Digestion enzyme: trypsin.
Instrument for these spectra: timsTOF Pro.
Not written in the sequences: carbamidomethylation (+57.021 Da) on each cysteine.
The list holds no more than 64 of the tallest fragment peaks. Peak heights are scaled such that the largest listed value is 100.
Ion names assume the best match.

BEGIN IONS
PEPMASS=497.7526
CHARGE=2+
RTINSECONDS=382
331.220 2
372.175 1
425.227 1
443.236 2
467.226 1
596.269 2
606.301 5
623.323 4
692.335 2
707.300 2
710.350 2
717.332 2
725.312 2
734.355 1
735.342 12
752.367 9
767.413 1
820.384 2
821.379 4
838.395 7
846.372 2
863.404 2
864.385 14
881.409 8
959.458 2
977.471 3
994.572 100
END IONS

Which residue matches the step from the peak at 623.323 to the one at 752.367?
The observed gap, 129.044, agrees with the residue mass of glutamate (E), 129.043.

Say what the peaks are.
y2 +RR (331.220), y4 +YE (623.323), y5 +E (752.367), y6 +E (881.409), b3 +LEE (372.175), b6 +YER (820.384), y3-NH3 (443.236), y4-NH3 (606.301), y5-H2O (734.355), y5-NH3 (735.342), y6-H2O (863.404), y6-NH3 (864.385)

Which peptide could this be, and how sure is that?
LEEYERR (99%)

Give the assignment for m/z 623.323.
m/z 623.323 corresponds to y4, i.e. the last 4 residues (YERR), charge 1+.

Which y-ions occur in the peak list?
y2, y4, y5 and y6.

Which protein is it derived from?
Ras/Rap GTPase-activating protein SynGAP (Syngap1, F6SEU4), residues 1213 to 1219 (not unique: other genes encoding it, 2).

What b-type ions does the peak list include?
b3 and b6.